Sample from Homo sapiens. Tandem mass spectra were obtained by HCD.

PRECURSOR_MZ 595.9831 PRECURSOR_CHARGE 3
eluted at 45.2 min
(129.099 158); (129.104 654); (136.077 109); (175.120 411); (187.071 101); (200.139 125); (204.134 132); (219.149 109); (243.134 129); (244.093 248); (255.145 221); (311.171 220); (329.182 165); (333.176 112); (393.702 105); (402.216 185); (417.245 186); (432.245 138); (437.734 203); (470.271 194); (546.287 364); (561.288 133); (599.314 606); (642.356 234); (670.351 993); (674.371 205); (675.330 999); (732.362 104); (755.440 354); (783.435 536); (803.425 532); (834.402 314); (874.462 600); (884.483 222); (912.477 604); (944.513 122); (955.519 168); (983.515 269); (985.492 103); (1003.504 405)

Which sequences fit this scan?
RALEEALEAKEELER
P(correct): 99%

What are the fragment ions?
175.120 -> y1 | 417.245 -> y3 | 546.287 -> y4 | 675.330 -> y5 | 803.425 -> y6 | 402.216 -> y6++ | 874.462 -> y7 | 437.734 -> y7++ | 1003.504 -> y8 | 470.271 -> b4 | 599.314 -> b5 | 670.351 -> b6 | 783.435 -> b7 | 912.477 -> b8 | 983.515 -> b9 | 393.702 -> y6-NH3++ | 985.492 -> y8-H2O | 642.356 -> a6 | 755.440 -> a7 | 884.483 -> a8 | 955.519 -> a9 | 200.139 -> internal AK | 243.134 -> internal LE | 311.171 -> internal EAK-H2O | 329.182 -> internal EAK

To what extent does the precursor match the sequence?
Error +0.4 ppm vs. calculated m/z 595.9829.